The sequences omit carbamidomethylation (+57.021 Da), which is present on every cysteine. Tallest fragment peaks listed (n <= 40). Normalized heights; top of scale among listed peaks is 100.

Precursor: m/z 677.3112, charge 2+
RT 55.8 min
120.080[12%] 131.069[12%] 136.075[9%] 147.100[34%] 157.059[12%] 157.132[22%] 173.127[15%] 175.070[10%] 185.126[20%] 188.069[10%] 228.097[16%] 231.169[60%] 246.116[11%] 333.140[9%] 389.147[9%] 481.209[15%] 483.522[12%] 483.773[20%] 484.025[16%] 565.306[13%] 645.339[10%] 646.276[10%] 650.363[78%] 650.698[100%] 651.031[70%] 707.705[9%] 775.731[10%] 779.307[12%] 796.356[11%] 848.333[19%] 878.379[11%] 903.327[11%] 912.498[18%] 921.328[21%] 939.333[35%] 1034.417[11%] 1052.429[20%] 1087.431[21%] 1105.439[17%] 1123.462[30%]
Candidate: SSASTTEDCIALV
Probability: 99%
Calculated monoisotopic mass: 1352.6130 Da; Cleavages seen: 6 of 12; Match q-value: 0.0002; Protein: Lactotransferrin (LTF, P02788); Order not fixed by the main ion series: A3-S4, T5-D8, L12-V13
Peak annotations:
231.169 → y2
175.070 → b2
333.140 → b4
779.307 → b8
939.333 → b9
1052.429 → b10
1123.462 → b11
157.059 → b2-H2O
228.097 → b3-H2O
646.276 → b7-H2O
921.328 → b9-H2O
1034.417 → b10-H2O
1105.439 → b11-H2O
389.147 → internal DCI

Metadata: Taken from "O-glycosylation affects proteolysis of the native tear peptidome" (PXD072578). Material from Homo sapiens was analysed. Endogenous (native) tear fluid peptides were profiled to characterise circulating O-glycopeptides and how O-glycan proximity affects proteolytic cleavage. Tear fluid from two individual donors and one pooled sample was analysed label-free without enzymatic digestion. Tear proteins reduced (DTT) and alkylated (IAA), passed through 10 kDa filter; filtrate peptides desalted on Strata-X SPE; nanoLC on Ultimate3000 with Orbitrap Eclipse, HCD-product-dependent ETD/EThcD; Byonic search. Experimental condition: material: tear fluid; extract: endogenous peptides (10 kDa filtrate). The peptides were measured without protease digestion. Which instrument and fragmentation? Orbitrap Eclipse and HCD.